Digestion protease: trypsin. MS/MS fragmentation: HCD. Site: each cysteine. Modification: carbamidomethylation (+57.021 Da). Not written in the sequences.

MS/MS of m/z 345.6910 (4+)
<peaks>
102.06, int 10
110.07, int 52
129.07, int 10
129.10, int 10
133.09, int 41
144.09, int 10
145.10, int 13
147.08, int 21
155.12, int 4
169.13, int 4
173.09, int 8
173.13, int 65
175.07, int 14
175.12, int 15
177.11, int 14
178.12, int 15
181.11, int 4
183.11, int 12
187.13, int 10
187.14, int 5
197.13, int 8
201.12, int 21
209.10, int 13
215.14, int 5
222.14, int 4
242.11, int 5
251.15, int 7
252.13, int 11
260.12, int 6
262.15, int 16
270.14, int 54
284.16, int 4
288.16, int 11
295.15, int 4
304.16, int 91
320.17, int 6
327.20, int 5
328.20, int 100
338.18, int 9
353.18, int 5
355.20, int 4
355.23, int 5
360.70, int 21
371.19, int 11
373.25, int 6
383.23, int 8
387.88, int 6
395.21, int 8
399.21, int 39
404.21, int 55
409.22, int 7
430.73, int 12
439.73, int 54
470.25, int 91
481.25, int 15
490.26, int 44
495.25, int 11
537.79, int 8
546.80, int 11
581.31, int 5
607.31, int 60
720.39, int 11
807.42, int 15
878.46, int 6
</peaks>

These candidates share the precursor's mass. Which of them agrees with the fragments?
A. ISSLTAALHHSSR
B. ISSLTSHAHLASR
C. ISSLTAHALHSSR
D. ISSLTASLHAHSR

Best fit: D
Compare the matched b and y ions: 10 for A, 9 for B, 10 for C and 16 for D.

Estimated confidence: 99%
Fragment matches:
| m/z | ion |
|---|---|
| 110.07 | imm(H) |
| 145.10 | int TA-CO |
| 147.08 | int SS-CO |
| 173.09 | int TA |
| 173.13 | a2 |
| 175.07 | int SS |
| 175.12 | y1 |
| 181.11 | int HA-CO |
| 183.11 | b2-H2O |
| 187.14 | int LT-CO |
| 197.13 | int LT-H2O |
| 201.12 | b2 |
| 209.10 | int HA |
| 215.14 | int LT |
| 242.11 | int TAS-H2O |
| 251.15 | int LH |
| 260.12 | int TAS |
| 262.15 | y2 |
| 270.14 | b3-H2O |
| 288.16 | b3 |
| 295.15 | y5-H2O(2+) |
| 304.16 | y5(2+) |
| 320.17 | int SLH-H2O |
| 338.18 | int SLH |
| 360.70 | y6(2+) |
| 383.23 | b4-H2O |
| 395.21 | y7-H2O(2+) |
| 399.21 | y3 |
| 404.21 | y7(2+) |
| 409.22 | int ASLH |
| 430.73 | y8-H2O(2+) |
| 439.73 | y8(2+) |
| 470.25 | y4 |
| 481.25 | y9-H2O(2+) |
| 490.26 | y9(2+) |
| 537.79 | y10-H2O(2+) |
| 546.80 | y10(2+) |
| 581.31 | y11-H2O(2+) |
| 607.31 | y5 |
| 720.39 | y6 |
| 807.42 | y7 |
| 878.46 | y8 |